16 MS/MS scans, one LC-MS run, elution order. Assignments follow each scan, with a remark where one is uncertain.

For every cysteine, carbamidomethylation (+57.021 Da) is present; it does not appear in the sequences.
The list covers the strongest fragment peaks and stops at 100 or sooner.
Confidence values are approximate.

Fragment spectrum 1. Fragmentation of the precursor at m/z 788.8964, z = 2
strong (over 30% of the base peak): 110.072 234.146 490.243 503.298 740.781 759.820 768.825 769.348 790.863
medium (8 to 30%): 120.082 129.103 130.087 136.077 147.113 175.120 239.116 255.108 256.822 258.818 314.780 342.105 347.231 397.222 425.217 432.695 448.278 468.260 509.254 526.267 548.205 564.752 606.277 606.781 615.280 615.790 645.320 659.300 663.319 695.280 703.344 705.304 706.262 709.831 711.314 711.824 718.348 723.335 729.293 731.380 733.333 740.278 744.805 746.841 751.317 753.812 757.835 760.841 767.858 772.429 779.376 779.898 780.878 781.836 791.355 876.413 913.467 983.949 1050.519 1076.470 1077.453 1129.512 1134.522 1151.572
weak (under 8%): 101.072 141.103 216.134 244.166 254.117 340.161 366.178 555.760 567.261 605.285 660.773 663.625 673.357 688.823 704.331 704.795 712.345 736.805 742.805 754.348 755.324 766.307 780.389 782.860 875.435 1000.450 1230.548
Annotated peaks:
| m/z | ion |
|---|---|
| 147.113 | y1 |
| 234.146 | y2 |
| 347.231 | y3 |
| 448.278 | y4 |
| 913.467 | y8 |
| 1050.519 | y9 |
| 1151.572 | y10 |
| 425.217 | b4 |
| 526.267 | b5 |
| 663.319 | b6 |
| 1000.450 | b9 |
| 564.752 | b10(2+) |
| 615.280 | b11(2+) |
| 129.103 | y1-H2O |
| 130.087 | y1-NH3 |
| 216.134 | y2-H2O |
| 1134.522 | y10-NH3 |
| 645.320 | b6-H2O |
| 555.760 | b10-H2O(2+) |
| 606.277 | b11-H2O(2+) |
| 397.222 | a4 |
| 779.376 | precursor-H2O(2+) |
| 101.072 | immonium Q |
| 110.072 | immonium H |
| 136.077 | immonium Y |
| 606.781 | b11-H2O(2+) isotope |
Leading candidate: SSLHTHSSYQTLSK via the M+1 peak
How sure: almost certain
Modifications: none
Calculated mass: 1574.7689 Da
Observed mass: 1575.778 Da (M+1 peak)

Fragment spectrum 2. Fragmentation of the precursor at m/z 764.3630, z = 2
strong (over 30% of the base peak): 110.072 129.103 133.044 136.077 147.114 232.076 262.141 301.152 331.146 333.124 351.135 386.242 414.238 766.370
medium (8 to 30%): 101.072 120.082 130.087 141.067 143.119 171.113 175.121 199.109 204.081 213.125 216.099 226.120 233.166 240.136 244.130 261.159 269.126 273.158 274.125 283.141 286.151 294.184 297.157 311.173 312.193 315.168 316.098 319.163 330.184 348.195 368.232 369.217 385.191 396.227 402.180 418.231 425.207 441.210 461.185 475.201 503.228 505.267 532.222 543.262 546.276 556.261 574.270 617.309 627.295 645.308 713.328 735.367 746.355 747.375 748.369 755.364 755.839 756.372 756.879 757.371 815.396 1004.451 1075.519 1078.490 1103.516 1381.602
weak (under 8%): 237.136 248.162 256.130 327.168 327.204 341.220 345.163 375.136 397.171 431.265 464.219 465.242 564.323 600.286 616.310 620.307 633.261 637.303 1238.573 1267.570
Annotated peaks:
| m/z | ion |
|---|---|
| 147.114 | y1 |
| 262.141 | y2 |
| 425.207 | y3 |
| 815.396 | y7 |
| 286.151 | b2 |
| 713.328 | b6 |
| 1004.451 | b9 |
| 1103.516 | b10 |
| 1381.602 | b12 |
| 129.103 | y1-H2O |
| 130.087 | y1-NH3 |
| 244.130 | y2-H2O |
| 269.126 | b2-NH3 |
| 543.262 | b10-H2O(2+) |
| 1075.519 | a10 |
| 755.364 | precursor-H2O(2+) |
| 755.839 | precursor-NH3(2+) |
| 101.072 | immonium Q |
| 120.082 | immonium F |
| 136.077 | immonium Y |
Leading candidate: ERPQSN(deam)SFGVYDK
How sure: highly likely
Could also be: ERPQ(deam)SNSFGVYDK (less likely)
Modifications: deamidation on N6
Calculated mass: 1526.7001 Da
Mass error: +7.4 ppm
Observed mass: 1526.711 Da

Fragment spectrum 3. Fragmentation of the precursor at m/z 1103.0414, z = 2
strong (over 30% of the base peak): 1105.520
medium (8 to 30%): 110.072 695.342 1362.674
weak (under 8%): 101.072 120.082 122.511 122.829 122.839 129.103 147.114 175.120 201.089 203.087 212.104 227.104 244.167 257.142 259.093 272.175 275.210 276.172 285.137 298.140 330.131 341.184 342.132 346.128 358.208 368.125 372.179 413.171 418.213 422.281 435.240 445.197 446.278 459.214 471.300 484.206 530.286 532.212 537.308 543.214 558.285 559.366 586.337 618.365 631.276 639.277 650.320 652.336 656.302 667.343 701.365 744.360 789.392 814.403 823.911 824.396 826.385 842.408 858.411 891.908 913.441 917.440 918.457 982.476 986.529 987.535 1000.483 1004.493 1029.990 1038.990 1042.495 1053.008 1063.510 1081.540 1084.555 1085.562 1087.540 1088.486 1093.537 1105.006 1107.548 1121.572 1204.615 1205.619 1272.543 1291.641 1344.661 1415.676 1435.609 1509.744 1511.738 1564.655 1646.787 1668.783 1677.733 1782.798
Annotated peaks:
| m/z | ion |
|---|---|
| 147.114 | y1 |
| 275.210 | y2 |
| 422.281 | y3 |
| 537.308 | y4 |
| 652.336 | y5 |
| 789.392 | y6 |
| 917.440 | y8 |
| 1004.493 | y9 |
| 1105.520 | y10 |
| 1204.615 | y11 |
| 1291.641 | y12 |
| 1362.674 | y13 |
| 1509.744 | y14 |
| 1646.787 | y15 |
| 823.911 | y15(2+) |
| 1053.008 | y19(2+) |
| 445.197 | b4 |
| 558.285 | b5 |
| 695.342 | b6 |
| 842.408 | b7 |
| 913.441 | b8 |
| 1000.483 | b9 |
| 1344.661 | b13 |
| 1415.676 | b14 |
| 1782.798 | b17 |
| 891.908 | b17(2+) |
| 129.103 | y1-H2O |
| 1087.540 | y10-H2O |
| 298.140 | b3-H2O |
| 824.396 | b7-H2O |
| 982.476 | b9-H2O |
| 1081.540 | b10-H2O |
| 530.286 | a5 |
| 667.343 | a6 |
| 1093.537 | precursor-H2O(2+) |
| 257.142 | int. HF-CO |
| 259.093 | int. EE |
| 276.172 | int. FK |
| 285.137 | int. HF |
| 346.128 | int. SEE |
| 368.125 | int. HDD |
| 372.179 | int. EEL |
| 459.214 | int. SEEL |
| 110.072 | immonium H |
| 120.082 | immonium F |
| 1205.619 | y11 isotope |
Leading candidate: VSEELHFASVTSGAHDDFKK via the M+1 peak
How sure: almost certain
Modifications: none
Calculated mass: 2203.0546 Da
Observed mass: 2204.068 Da (M+1 peak)

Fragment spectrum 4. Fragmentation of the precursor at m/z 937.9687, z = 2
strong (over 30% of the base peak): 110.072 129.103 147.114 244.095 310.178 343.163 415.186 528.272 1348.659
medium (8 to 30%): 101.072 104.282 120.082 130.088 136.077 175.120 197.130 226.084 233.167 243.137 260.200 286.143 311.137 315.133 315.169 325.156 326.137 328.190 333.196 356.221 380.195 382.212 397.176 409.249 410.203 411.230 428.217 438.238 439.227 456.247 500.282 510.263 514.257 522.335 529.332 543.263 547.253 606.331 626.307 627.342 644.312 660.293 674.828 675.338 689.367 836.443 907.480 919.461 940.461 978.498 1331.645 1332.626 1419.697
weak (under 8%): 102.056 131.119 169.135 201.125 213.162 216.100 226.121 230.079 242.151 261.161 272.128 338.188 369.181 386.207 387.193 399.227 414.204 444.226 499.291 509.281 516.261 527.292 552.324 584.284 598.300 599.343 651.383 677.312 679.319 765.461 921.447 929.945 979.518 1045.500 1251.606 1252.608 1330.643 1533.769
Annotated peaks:
| m/z | ion |
|---|---|
| 147.114 | y1 |
| 689.367 | y6 |
| 1251.606 | y12 |
| 626.307 | y12(2+) |
| 1348.659 | y13 |
| 674.828 | y13(2+) |
| 1419.697 | y14 |
| 244.095 | b2 |
| 343.163 | b3 |
| 456.247 | b4 |
| 129.103 | y1-H2O |
| 130.088 | y1-NH3 |
| 500.282 | y4-H2O |
| 1330.643 | y13-H2O |
| 1331.645 | y13-NH3 |
| 226.084 | b2-H2O |
| 325.156 | b3-H2O |
| 326.137 | b3-NH3 |
| 438.238 | b4-H2O |
| 509.281 | b5-H2O |
| 510.263 | b5-NH3 |
| 606.331 | b6-H2O |
| 101.072 | a1 |
| 216.100 | a2 |
| 315.169 | a3 |
| 226.121 | int. APG |
| 272.128 | int. EAA |
| 328.190 | int. DVL |
| 399.227 | int. DVLA |
| 102.056 | immonium E |
| 120.082 | immonium F |
| 1252.608 | y12 isotope |
Leading candidate: QDVLAPGSEAAFGNENKK
How sure: almost certain
Modifications: none
Calculated mass: 1873.9170 Da
Mass error: +3.1 ppm
Observed mass: 1873.923 Da

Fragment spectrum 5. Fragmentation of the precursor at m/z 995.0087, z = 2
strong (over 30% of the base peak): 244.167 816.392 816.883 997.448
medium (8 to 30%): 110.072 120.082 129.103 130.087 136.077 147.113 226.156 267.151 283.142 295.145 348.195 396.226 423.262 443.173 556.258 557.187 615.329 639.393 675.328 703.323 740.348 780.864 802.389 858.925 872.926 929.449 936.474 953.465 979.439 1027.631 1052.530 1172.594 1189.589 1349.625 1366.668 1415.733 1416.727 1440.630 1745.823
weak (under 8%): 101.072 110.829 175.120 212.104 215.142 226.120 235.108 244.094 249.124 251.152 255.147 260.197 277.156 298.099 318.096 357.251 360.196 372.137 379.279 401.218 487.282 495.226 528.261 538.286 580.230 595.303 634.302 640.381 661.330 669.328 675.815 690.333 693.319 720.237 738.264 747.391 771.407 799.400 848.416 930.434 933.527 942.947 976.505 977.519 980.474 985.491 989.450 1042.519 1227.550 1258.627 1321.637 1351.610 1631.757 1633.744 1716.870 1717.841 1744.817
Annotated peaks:
| m/z | ion |
|---|---|
| 147.113 | y1 |
| 244.167 | y2 |
| 357.251 | y3 |
| 639.393 | y7 |
| 936.474 | y9 |
| 1172.594 | y11 |
| 747.391 | y14(2+) |
| 295.145 | b2 |
| 495.226 | b4 |
| 703.323 | b6 |
| 816.392 | b7 |
| 953.465 | b8 |
| 1052.530 | b9 |
| 1189.589 | b10 |
| 595.303 | b10(2+) |
| 1349.625 | b11 |
| 780.864 | b14(2+) |
| 1631.757 | b15 |
| 1744.817 | b16 |
| 872.926 | b16(2+) |
| 129.103 | y1-H2O |
| 130.087 | y1-NH3 |
| 226.156 | y2-H2O |
| 267.151 | a2 |
| 675.328 | a6 |
| 1321.637 | a11 |
| 985.491 | precursor-H2O(2+) |
| 212.104 | int. PGG |
| 283.142 | int. PGGA |
| 372.137 | int. CPGG |
| 396.226 | int. PGGAI |
| 487.282 | int. HIHV |
| 110.072 | immonium H |
| 120.082 | immonium F |
| 1745.823 | b16 isotope |
Leading candidate: FFEAAHIHVHCPGGAIPK via the M+1 peak
How sure: almost certain
Modifications: only the fixed ones
Calculated mass: 1986.9887 Da
Observed mass: 1988.003 Da (M+1 peak)

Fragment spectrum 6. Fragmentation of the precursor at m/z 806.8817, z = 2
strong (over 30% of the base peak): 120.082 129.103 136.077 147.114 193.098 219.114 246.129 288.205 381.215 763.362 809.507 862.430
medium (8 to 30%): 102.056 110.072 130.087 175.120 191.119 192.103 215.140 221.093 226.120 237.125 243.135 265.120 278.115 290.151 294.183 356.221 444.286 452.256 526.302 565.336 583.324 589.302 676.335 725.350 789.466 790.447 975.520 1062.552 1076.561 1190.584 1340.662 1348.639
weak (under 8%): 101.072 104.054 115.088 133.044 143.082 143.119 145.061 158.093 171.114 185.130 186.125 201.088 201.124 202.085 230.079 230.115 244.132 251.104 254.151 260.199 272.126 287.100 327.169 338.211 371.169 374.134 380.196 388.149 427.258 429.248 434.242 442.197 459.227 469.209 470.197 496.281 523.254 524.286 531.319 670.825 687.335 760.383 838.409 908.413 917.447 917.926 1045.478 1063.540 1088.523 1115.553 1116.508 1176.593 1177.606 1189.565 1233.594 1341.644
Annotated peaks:
| m/z | ion |
|---|---|
| 175.120 | y1 |
| 288.205 | y2 |
| 589.302 | y5 |
| 676.335 | y6 |
| 763.362 | y7 |
| 862.430 | y8 |
| 975.520 | y9 |
| 1062.552 | y10 |
| 1176.593 | y11 |
| 1348.639 | y13 |
| 725.350 | y14(2+) |
| 265.120 | b2 |
| 158.093 | y1-NH3 |
| 237.125 | a2 |
| 287.100 | int. N(deam)GN |
| 374.134 | int. N(deam)GNS |
| 388.149 | int. TN(deam)GN |
| 102.056 | immonium E |
| 136.077 | immonium Y |
| 1177.606 | y11 isotope |
Leading candidate: YTN(deam)GNSLVSSGEDIR
How sure: highly likely
Modifications: deamidation on N3
Calculated mass: 1611.7376 Da
Mass error: +6.9 ppm
Observed mass: 1611.749 Da

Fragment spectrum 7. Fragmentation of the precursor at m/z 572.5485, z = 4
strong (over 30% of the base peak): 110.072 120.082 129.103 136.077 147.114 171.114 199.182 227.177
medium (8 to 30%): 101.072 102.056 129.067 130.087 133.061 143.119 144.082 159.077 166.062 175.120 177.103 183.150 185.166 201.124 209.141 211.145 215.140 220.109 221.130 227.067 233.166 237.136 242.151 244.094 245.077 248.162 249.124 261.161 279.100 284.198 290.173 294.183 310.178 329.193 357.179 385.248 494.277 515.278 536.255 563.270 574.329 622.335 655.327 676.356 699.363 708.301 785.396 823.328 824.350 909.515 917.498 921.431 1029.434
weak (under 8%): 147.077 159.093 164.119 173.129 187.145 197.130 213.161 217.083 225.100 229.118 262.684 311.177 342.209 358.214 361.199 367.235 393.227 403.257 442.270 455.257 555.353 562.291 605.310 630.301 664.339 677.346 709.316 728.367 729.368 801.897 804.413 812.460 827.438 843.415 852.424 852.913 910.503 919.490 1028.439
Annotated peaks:
| m/z | ion |
|---|---|
| 147.114 | y1 |
| 248.162 | y2 |
| 562.291 | y5 |
| 827.438 | y7 |
| 728.367 | y12(2+) |
| 801.897 | y13(2+) |
| 852.424 | y14(2+) |
| 227.177 | b2 |
| 342.209 | b3 |
| 129.103 | y1-H2O |
| 130.087 | y1-NH3 |
| 655.327 | y11-NH3(2+) |
| 843.415 | y14-H2O(2+) |
| 199.182 | a2 |
| 357.179 | int. LDQ |
| 101.072 | immonium Q |
| 102.056 | immonium E |
| 110.072 | immonium H |
| 120.082 | immonium F |
Leading candidate: ILDQLTFEQEEIKHANETK via the M+1 peak
How sure: highly likely
Modifications: none
Calculated mass: 2285.1539 Da
Observed mass: 2286.165 Da (M+1 peak)

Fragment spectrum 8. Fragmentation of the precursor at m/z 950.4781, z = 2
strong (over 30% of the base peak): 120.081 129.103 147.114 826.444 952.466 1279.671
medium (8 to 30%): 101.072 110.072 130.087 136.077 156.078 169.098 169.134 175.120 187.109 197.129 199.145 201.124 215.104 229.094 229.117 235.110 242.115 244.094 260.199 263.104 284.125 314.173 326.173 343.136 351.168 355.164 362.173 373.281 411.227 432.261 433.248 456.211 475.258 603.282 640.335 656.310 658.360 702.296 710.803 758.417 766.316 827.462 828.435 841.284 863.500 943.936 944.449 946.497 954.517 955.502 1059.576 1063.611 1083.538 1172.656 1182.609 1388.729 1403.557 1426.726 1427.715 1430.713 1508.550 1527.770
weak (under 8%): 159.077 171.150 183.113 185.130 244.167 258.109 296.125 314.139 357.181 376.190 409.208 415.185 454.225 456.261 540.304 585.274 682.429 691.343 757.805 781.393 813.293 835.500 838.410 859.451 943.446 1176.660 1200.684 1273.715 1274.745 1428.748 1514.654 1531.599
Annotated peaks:
| m/z | ion |
|---|---|
| 175.120 | y1 |
| 432.261 | y4 |
| 658.360 | y6 |
| 826.444 | y8 |
| 954.517 | y9 |
| 1083.538 | y10 |
| 1182.609 | y11 |
| 1279.671 | y12 |
| 640.335 | y12(2+) |
| 1426.726 | y13 |
| 1527.770 | y14 |
| 215.104 | b2 |
| 284.125 | b3-H2O |
| 355.164 | b4-H2O |
| 456.211 | b5-H2O |
| 603.282 | b6-H2O |
| 187.109 | a2 |
| 326.173 | int. PVE |
| 101.072 | immonium Q |
| 120.081 | immonium F |
Leading candidate: DVSATFPVEQPAPESGLR
How sure: almost certain
Modifications: none
Calculated mass: 1898.9374 Da
Mass error: +2.2 ppm
Observed mass: 1898.942 Da

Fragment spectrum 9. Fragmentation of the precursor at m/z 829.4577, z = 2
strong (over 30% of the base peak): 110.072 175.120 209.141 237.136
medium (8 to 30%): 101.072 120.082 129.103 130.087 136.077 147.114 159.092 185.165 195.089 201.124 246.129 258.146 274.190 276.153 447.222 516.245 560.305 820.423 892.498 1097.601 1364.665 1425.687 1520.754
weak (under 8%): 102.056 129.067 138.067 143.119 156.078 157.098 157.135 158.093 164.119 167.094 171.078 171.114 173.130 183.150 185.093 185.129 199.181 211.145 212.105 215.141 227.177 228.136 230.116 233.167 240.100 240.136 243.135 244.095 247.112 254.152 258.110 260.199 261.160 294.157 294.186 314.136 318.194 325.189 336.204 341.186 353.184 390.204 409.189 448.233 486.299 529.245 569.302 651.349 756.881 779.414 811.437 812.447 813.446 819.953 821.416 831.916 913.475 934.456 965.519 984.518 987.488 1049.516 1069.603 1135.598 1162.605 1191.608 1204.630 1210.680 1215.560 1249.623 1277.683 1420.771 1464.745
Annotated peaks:
| m/z | ion |
|---|---|
| 147.114 | y1 |
| 276.153 | y2 |
| 390.204 | y3 |
| 447.222 | y4 |
| 560.305 | y5 |
| 529.245 | b4 |
| 913.475 | b8 |
| 984.518 | b9 |
| 1097.601 | b10 |
| 1210.680 | b11 |
| 129.103 | y1-H2O |
| 130.087 | y1-NH3 |
| 258.146 | y2-H2O |
| 813.446 | y8-H2O |
| 448.233 | b8-H2O(2+) |
| 102.056 | a1 |
| 1069.603 | a10 |
| 819.953 | precursor-H2O(2+) |
| 820.423 | precursor-NH3(2+) |
Leading candidate: ERNEALLSAIIGNEK via the M+1 peak
How sure: almost certain
Modifications: none
Calculated mass: 1655.8842 Da
Observed mass: 1656.901 Da (M+1 peak)

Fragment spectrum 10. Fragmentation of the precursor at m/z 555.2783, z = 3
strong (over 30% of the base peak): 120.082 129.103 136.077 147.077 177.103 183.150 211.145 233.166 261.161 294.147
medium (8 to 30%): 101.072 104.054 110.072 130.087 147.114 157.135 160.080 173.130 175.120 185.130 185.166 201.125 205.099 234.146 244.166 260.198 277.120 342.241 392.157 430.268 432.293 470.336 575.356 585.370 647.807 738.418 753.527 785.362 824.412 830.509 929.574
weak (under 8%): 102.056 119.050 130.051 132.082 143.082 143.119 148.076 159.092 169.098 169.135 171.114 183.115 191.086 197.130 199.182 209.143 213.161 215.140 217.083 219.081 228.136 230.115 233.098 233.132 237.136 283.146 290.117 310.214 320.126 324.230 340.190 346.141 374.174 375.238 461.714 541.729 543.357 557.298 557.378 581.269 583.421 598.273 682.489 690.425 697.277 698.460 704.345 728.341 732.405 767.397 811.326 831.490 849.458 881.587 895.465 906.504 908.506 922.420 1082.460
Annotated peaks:
| m/z | ion |
|---|---|
| 175.120 | y1 |
| 375.238 | y3 |
| 575.356 | y5 |
| 738.418 | y6 |
| 237.136 | b2 |
| 697.277 | b6 |
| 811.326 | b7 |
| 704.345 | y12-H2O(2+) |
| 209.143 | a2 |
| 102.056 | immonium E |
| 110.072 | immonium H |
| 136.077 | immonium Y |
Leading candidate: HVDETDNLYSLISR via the M+2 peak
How sure: more likely than not
Observed mass: 1662.813 Da (M+2 peak)

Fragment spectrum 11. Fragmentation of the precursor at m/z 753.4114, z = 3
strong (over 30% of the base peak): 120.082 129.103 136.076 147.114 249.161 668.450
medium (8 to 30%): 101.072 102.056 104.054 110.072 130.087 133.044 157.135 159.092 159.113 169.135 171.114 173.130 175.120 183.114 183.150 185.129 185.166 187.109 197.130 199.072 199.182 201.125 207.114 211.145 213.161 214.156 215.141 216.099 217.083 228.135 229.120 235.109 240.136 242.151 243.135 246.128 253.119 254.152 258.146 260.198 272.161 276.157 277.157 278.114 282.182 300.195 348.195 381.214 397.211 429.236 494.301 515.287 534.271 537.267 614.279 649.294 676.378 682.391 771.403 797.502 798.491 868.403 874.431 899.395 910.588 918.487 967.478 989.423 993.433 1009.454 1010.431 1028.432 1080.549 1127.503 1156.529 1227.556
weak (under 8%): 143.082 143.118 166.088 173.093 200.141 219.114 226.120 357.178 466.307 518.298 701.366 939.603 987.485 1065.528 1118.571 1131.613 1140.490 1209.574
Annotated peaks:
| m/z | ion |
|---|---|
| 175.120 | y1 |
| 668.450 | y6 |
| 797.502 | y7 |
| 910.588 | y8 |
| 243.135 | b2 |
| 518.298 | b4 |
| 215.141 | a2 |
| 101.072 | immonium Q |
| 102.056 | immonium E |
| 120.082 | immonium F |
Leading candidate: IEKFPESQTDTAIEPLAIVR via the M+1 peak
How sure: more likely than not
Observed mass: 2257.212 Da (M+1 peak)

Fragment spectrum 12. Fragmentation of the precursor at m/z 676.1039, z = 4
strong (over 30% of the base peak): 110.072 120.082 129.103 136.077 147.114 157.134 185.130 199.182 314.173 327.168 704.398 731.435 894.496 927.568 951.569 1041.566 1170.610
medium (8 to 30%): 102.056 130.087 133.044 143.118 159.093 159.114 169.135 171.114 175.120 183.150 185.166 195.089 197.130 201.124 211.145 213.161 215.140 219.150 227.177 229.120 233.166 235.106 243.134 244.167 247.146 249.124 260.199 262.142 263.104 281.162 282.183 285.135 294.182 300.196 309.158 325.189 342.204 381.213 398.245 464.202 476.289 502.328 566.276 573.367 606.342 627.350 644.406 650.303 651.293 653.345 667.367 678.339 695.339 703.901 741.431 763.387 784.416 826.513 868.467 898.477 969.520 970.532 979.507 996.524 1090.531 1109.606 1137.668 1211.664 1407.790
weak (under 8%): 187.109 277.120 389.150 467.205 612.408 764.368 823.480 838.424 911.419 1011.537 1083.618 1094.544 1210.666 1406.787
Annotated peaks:
| m/z | ion |
|---|---|
| 147.114 | y1 |
| 262.142 | y2 |
| 464.202 | y4 |
| 650.303 | y6 |
| 763.387 | y7 |
| 1011.537 | y18(2+) |
| 195.089 | b2 |
| 467.205 | b5 |
| 566.276 | b6 |
| 969.520 | b18(2+) |
| 129.103 | y1-H2O |
| 130.087 | y1-NH3 |
| 110.072 | immonium H |
| 120.082 | immonium F |
Leading candidate: GHTGNVLSAIFHPHQDLILSVSDDK via the M+1 peak
How sure: highly likely
Modifications: none
Calculated mass: 2699.3667 Da
Observed mass: 2700.386 Da (M+1 peak)

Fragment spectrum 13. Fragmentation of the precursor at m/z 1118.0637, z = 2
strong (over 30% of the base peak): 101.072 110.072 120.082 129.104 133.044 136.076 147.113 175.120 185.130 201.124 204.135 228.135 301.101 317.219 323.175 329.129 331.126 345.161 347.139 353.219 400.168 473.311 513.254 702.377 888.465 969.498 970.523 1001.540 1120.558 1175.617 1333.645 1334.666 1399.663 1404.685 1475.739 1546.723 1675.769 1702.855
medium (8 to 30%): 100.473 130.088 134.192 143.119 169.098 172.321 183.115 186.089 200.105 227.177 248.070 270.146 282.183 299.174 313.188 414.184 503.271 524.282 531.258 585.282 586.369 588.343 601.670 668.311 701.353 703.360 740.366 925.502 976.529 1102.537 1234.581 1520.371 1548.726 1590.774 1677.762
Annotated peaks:
| m/z | ion |
|---|---|
| 147.113 | y1 |
| 204.135 | y2 |
| 317.219 | y3 |
| 473.311 | y5 |
| 588.343 | y6 |
| 702.377 | y7 |
| 888.465 | y8 |
| 1001.540 | y9 |
| 1333.645 | y12 |
| 1404.685 | y13 |
| 1475.739 | y14 |
| 1702.855 | y16 |
| 185.130 | b2 |
| 345.161 | b3 |
| 531.258 | b5 |
| 129.104 | y1-H2O |
| 130.088 | y1-NH3 |
| 414.184 | b4-H2O |
| 513.254 | b5-H2O |
| 740.366 | b7-H2O |
| 299.174 | int. LNA |
| 329.129 | int. CSV-H2O |
| 347.139 | int. CSV |
| 133.044 | immonium C(cam) |
Leading candidate: LACSVLNAACTALWNDGVIGK via the M+2 peak
How sure: highly likely
Could also be: LACSVLN(deam)AACTALWNDGVIGK via the M+1 peak (less likely)
Modifications: only the fixed ones
Calculated mass: 2232.1031 Da
Observed mass: 2234.113 Da (M+2 peak)

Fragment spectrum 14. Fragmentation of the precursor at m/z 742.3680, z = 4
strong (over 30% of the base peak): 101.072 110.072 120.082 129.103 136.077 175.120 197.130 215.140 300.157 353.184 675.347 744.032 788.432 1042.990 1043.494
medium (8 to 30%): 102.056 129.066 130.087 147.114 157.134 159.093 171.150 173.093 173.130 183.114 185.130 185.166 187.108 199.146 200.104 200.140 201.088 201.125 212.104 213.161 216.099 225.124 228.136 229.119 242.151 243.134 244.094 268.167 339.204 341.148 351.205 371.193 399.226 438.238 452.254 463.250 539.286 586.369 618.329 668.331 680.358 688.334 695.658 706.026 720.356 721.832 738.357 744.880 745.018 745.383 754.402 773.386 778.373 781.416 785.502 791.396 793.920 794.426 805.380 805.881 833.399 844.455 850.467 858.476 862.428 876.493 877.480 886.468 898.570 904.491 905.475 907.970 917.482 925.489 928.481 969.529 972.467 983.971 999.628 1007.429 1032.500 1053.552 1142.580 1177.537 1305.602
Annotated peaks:
| m/z | ion |
|---|---|
| 147.114 | y1 |
| 351.205 | y3 |
| 438.238 | y4 |
| 539.286 | y5 |
| 668.331 | y6 |
| 781.416 | y7 |
| 928.481 | y8 |
| 1142.580 | y10 |
| 805.380 | y14(2+) |
| 688.334 | y18(3+) |
| 243.134 | b2 |
| 371.193 | b3 |
| 720.356 | b6 |
| 791.396 | b7 |
| 904.491 | b8 |
| 129.103 | y1-H2O |
| 130.087 | y1-NH3 |
| 225.124 | b2-H2O |
| 353.184 | b3-H2O |
| 452.254 | b4-H2O |
| 773.386 | b7-H2O |
| 886.468 | b8-H2O |
| 102.056 | a1 |
| 215.140 | a2 |
| 341.148 | int. PNE |
| 101.072 | immonium Q |
| 110.072 | immonium H |
| 120.082 | immonium F |
| 805.881 | y14(2+) isotope |
Leading candidate: ELQVVEAIPNELDQSHVDFLETSGFK plus a sodium ion in place of a proton (+21.982 Da), site not determined
How sure: highly likely
Observed mass: 2965.443 Da

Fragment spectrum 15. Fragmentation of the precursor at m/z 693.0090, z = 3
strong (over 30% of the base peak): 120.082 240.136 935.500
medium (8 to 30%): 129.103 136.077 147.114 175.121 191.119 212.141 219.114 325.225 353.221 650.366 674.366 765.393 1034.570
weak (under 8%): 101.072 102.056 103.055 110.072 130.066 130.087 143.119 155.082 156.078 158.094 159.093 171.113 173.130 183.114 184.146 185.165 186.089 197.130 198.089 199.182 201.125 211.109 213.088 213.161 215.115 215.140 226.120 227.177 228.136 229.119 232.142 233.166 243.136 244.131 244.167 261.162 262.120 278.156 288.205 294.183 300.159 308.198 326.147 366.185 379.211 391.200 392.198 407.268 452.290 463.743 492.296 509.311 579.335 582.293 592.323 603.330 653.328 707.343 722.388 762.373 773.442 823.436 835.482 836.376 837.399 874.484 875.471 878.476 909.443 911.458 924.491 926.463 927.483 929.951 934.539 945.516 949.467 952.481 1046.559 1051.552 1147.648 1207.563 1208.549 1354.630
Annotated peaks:
| m/z | ion |
|---|---|
| 147.114 | y1 |
| 278.156 | y2 |
| 392.198 | y3 |
| 592.323 | y5 |
| 707.343 | y6 |
| 836.376 | y7 |
| 949.467 | y8 |
| 1207.563 | y10 |
| 1354.630 | y11 |
| 219.114 | b2 |
| 366.185 | b3 |
| 722.388 | b6 |
| 129.103 | y1-H2O |
| 130.087 | y1-NH3 |
| 191.119 | a2 |
| 391.200 | int. DKF |
| 102.056 | immonium E |
| 120.082 | immonium F |
Leading candidate: FAFIDKFEELEDSLNMK via the M+1 peak
How sure: almost certain
Modifications: none
Calculated mass: 2074.9921 Da
Observed mass: 2076.005 Da (M+1 peak)

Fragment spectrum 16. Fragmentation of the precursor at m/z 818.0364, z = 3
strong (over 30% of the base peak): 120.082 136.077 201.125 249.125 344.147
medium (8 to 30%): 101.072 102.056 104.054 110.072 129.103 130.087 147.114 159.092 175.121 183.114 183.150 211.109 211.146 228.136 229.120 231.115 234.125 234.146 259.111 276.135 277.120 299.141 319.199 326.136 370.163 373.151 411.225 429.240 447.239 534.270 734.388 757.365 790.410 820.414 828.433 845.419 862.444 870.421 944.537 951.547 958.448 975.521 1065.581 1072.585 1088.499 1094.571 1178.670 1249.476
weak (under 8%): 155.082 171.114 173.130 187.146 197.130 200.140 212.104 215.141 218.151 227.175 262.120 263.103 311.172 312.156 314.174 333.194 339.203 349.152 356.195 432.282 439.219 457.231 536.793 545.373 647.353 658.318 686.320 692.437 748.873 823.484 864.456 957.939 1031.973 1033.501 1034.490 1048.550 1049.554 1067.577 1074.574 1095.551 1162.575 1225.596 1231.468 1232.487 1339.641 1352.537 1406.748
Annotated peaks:
| m/z | ion |
|---|---|
| 147.114 | y1 |
| 333.194 | y2 |
| 447.239 | y4 |
| 534.270 | y5 |
| 647.353 | y6 |
| 734.388 | y7 |
| 862.444 | y8 |
| 975.521 | y9 |
| 1072.585 | y10 |
| 536.793 | y10(2+) |
| 957.939 | y17(2+) |
| 1088.499 | y19(2+) |
| 277.120 | b2 |
| 1249.476 | b10 |
| 129.103 | y1-H2O |
| 130.087 | y1-NH3 |
| 845.419 | y8-NH3 |
| 259.111 | b2-H2O |
| 373.151 | b3-H2O |
| 1231.468 | b10-H2O |
| 102.056 | a1 |
| 249.125 | a2 |
| 339.203 | int. PIQ |
| 349.152 | int. NFS |
| 101.072 | immonium Q |
| 104.054 | immonium M |
| 120.082 | immonium F |
| 159.092 | immonium W |
| 958.448 | y17(2+) isotope |
Leading candidate: EFNFSDEMINMPIQSLSGGWK and a sodium ion in place of a proton (+21.982 Da), position not fixed by the fragments
How sure: highly likely
Observed mass: 2451.087 Da

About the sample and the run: The sample was sourced from Candida albicans. Peptides were produced with trypsin as the protease. These are HCD spectra acquired on LTQ Orbitrap Elite.